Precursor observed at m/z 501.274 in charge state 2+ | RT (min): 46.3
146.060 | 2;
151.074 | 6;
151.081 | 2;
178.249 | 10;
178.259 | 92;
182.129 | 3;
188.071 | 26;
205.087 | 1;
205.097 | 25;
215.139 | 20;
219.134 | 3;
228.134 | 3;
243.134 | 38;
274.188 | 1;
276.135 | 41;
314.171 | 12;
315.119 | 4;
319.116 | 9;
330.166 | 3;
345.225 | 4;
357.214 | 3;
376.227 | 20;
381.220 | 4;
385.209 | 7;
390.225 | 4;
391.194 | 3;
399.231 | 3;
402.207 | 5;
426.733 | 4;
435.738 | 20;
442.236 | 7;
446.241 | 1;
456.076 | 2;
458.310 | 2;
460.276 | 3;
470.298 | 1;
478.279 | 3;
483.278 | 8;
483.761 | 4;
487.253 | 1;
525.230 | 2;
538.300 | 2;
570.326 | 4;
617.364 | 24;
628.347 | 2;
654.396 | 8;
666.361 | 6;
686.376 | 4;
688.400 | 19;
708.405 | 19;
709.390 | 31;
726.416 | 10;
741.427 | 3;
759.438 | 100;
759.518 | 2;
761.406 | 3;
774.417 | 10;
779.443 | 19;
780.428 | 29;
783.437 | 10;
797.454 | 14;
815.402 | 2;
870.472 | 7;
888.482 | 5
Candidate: QVKEAGIAW (prob. 95%)
Molecular formula: C46H72N12O13; Theoretical neutral mass: 1000.5342 Da; Bonds covered: 4 of 8; From protein: Integrator complex subunit 1 (INTS1, Q8N201); Position in protein: 556-564; Species: Homo sapiens
Ions assigned:
y_1: 205.10
b_2: 228.13
y_2: 276.14
VKE internal: 357.21
b_8-18^2+: 390.23
b_8^2+: 399.23
y_4: 446.24
b_5-18: 538.30
b_7-18: 708.41
b_7-17: 709.39
b_7: 726.42
y_7: 774.42
b_8-18: 779.44
b_8-17: 780.43
b_8: 797.45

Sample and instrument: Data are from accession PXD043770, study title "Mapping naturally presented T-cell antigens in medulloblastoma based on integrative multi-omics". Species: Homo sapiens. The sample: material: brain tumor tissue; clinical group: medulloblastoma; extract: HLA class I immunoprecipitation (W6/32). Digestion protocol: none (no protease). Acquired on Orbitrap Fusion Lumos with CID.